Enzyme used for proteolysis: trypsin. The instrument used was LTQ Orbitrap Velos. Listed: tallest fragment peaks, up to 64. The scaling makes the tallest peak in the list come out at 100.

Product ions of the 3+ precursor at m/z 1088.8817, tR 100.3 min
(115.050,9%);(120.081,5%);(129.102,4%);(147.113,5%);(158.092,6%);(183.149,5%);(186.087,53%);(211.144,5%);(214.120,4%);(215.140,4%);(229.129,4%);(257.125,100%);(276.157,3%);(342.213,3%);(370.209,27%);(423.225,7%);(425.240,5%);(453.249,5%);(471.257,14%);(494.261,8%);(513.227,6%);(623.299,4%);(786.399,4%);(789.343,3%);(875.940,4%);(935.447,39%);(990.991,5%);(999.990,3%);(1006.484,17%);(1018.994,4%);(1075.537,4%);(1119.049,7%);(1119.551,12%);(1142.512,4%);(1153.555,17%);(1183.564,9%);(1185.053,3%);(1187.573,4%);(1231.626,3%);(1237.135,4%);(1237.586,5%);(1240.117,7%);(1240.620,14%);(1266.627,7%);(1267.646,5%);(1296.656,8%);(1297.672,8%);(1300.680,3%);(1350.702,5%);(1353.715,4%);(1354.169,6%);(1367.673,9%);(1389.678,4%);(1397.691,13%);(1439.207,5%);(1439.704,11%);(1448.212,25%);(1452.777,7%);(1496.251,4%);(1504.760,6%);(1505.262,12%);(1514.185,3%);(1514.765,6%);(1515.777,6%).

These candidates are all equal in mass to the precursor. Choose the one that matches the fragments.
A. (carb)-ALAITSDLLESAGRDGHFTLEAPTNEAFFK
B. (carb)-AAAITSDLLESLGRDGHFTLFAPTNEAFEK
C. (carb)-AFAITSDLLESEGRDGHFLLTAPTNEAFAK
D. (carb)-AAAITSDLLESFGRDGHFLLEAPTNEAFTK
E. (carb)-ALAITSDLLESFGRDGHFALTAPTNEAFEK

Option B.

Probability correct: 90%
Identified fragments:
b1 115.05
Imm-F 120.08
y1-H2O 129.10
y1 147.11
a2 158.09
b2 186.09
internal IT 215.14
a3 229.13
b3 257.13
y2 276.16
a4 342.21
b4 370.21
y3 423.23
b5-H2O 453.25
b5 471.26
y4 494.26
internal PTNEA 513.23
y5 623.30
b8 786.40
b17 2+ 875.94
y8 935.45
b19-H2O 2+ 990.99
b19 2+ 999.99
y9 1006.48
y18 2+ 1018.99
y19 2+ 1075.54
y20 2+ 1119.05
y20 2+ 13C 1119.55
y10 1153.56
y21 2+ 1183.56
y22 2+ 1240.12
y22 2+ 13C 1240.62
y11 1266.63
b13-H2O 1267.65
y23 2+ 1296.66
y24 2+ 1354.17
y12 1367.67
y25 2+ 1397.69
y26-H2O 2+ 1439.21
y26-NH3 2+ 1439.70
y26 2+ 1448.21
y27-NH3 2+ 1496.25
y27 2+ 1504.76
y27 2+ 13C 1505.26
y13 1514.77
y13 13C 1515.78